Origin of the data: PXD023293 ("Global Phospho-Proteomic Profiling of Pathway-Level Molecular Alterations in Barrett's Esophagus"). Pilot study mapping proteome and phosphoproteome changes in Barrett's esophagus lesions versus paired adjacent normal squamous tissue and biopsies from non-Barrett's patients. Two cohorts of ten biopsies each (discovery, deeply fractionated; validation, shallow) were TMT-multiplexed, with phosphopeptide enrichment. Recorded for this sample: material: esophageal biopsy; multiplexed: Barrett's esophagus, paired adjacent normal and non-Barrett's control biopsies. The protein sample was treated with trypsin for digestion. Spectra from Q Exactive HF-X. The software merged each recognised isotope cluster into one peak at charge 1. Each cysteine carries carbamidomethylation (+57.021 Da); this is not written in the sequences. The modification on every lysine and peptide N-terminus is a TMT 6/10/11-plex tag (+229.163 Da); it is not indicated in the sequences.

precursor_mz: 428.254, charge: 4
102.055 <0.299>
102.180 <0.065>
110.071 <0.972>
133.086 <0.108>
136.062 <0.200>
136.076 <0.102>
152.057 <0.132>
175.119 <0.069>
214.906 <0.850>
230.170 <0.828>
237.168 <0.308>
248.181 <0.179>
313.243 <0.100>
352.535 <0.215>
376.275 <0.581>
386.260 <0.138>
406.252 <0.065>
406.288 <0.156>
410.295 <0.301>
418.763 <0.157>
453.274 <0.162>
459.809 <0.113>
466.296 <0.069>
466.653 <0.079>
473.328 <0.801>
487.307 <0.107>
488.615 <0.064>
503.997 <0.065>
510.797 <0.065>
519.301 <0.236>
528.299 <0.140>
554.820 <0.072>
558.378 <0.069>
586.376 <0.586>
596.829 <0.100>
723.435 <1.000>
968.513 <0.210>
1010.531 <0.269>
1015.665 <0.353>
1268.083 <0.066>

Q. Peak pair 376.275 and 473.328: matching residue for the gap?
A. The match is proline (P): gap 97.053, residue mass 97.053.

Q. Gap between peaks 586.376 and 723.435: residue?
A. They sit 137.059 apart, and that matches histidine (H) (residue mass 137.059).

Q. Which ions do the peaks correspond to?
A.
- 376.275: y1+
- 473.328: y2+
- 237.168: y2++
- 487.307: b3+
- 586.376: b4+
- 723.435: b5+
- 418.763: b6++
- 519.301: b8++
- 554.820: b9++
- 453.274: b7-H2O++
- 558.378: a4+
- 102.055: Imm-E
- 110.071: Imm-H
- 230.170: tag ion

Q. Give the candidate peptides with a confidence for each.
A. GISVHISNAEPK
Confidence: confident

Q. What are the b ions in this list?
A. b3, b4, b5, b6, b8 and b9.

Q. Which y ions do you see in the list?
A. y1 and y2.

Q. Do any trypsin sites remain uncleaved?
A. The peptide contains none.

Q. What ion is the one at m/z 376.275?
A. The signal at m/z 376.275 is annotated y1+: the last residue (K), charge 1+.